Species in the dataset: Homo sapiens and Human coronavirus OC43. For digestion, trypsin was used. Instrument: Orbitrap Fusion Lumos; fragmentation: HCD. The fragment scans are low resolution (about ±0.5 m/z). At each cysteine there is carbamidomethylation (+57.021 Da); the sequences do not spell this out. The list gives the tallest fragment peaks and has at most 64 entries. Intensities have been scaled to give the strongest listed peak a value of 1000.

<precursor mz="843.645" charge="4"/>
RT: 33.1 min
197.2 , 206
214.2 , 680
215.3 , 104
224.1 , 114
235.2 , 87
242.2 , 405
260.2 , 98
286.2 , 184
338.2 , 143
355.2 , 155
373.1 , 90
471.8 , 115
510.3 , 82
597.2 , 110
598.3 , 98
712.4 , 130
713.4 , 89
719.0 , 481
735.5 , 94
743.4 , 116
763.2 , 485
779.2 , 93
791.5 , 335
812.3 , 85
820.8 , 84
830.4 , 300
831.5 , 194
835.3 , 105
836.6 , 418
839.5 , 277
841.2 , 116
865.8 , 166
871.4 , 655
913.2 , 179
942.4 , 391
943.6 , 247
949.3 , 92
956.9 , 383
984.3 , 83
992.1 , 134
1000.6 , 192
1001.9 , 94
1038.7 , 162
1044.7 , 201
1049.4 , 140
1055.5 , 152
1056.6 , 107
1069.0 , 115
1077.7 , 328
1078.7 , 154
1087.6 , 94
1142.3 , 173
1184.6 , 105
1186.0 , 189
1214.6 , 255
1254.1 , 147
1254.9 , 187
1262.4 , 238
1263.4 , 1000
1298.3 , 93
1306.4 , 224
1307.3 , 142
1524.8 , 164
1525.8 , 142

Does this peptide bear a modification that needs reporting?
Nope.

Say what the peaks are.
y2: 260.2
y6: 712.4
y7: 841.2
y8: 942.4
y8^2: 471.8
y9: 1055.5
y10: 1184.6
y13: 1524.8
y13^2: 763.2
y16^2: 913.2
y17^2: 956.9
y18^2: 992.1
y19^2: 1049.4
y20^2: 1077.7
y20^3: 719.0
y21^2: 1142.3
y22^2: 1186.0
y24^2: 1262.4
y25^2: 1306.4
y25^3: 871.4
y27^3: 949.3
b3: 355.2
b2-18: 224.1
b3-17: 338.2
b5-17: 510.3
b6-17: 597.2
b7-18: 743.4
b8-18: 830.4
a2: 214.2
b2 or y2-18: 242.2
p-18^4: 839.5
b8-18+i: 831.5
y8+i: 943.6
y9+i: 1056.6
y13+i: 1525.8

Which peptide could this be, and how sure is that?
QILGDSFSPGSEGNASGKDPNEEITENHNSLK (99%)

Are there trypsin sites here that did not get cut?
1, on the C-terminal side of K18.

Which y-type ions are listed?
y2, y6, y7, y8, y9, y10, y13, y16, y17, y18, y19, y20, y21, y22, y24, y25 and y27.